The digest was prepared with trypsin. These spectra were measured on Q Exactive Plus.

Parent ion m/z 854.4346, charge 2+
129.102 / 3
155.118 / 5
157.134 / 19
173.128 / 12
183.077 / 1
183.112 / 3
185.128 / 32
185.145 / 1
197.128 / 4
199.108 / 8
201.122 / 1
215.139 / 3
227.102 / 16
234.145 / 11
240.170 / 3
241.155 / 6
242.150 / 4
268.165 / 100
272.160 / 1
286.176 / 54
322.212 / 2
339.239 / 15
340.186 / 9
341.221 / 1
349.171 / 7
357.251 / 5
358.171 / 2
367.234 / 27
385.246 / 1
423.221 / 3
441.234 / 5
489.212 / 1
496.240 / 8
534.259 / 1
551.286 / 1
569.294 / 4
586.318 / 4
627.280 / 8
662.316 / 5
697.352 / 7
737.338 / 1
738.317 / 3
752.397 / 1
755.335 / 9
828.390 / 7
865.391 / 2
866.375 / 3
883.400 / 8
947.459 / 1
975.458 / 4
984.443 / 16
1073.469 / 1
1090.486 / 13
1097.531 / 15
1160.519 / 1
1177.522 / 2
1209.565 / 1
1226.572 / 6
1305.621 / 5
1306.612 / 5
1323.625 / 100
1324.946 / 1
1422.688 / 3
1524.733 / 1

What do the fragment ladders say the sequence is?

Precursor: m/z 854.4346; charge: 2+; neutral mass: 1706.855 Da.

y-ion ladder, read starting at the C-terminus, from H2O plus a proton (19.018):
y2 234.145: +215.127 = tentatively K + S, order unknown
y3 349.171: +115.026 = D
y4 496.240: +147.069 = F
y5 627.280: +131.040 = M
y6 755.335: +128.055 = Q
y7 883.400: +128.065 = Q
y8 984.443: +101.043 = T
y9 1097.531: +113.088 = L/I
y10 1226.572: +129.041 = E
y11 1323.625: +97.053 = P
y12 1422.688: +99.063 = V
End of the y ladder to MH+: 285.17 = an open gap

b series, N-terminal end first, starting from the mass of a proton (1.007):
b2 185.128: +184.121 = tentatively A + L/I, order unknown
b3 286.176: +101.048 = T
b4 385.246: +99.070 = V

Combined: <184.121>TVPELTQQMFD<215.127>. These steps give only the mass of each gap. Read L as L or I.

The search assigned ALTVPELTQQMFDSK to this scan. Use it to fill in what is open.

- AL: calculated 184.121, observed 184.121
- SK: calculated 215.127, observed 215.127
Total: 1706.855 Da calculated, 1706.855 Da from the precursor.

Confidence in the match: 0.99
Peak assignments: 234.145: y2 | 349.171: y3 | 496.240: y4 | 627.280: y5 | 755.335: y6 | 883.400: y7 | 984.443: y8 | 1097.531: y9 | 1226.572: y10 | 1323.625: y11 | 662.316: y11^2+ | 1422.688: y12 | 185.128: b2 | 286.176: b3 | 385.246: b4 | 129.102: y1-H2O | 738.317: y6-NH3 | 865.391: y7-H2O | 866.375: y7-NH3 | 1305.621: y11-H2O | 268.165: b3-H2O | 367.234: b4-H2O | 157.134: a2 | 357.251: a4 | 173.128: TV-CO internal | 183.112: TV-H2O internal | 197.128: VP internal | 199.108: PE-CO internal | 201.122: TV internal | 215.139: LT internal | 227.102: PE internal | 340.186: PEL internal | 358.171: TQQ internal | 441.234: PELT internal | 489.212: TQQM internal | 569.294: PELTQ internal | 697.352: PELTQQ internal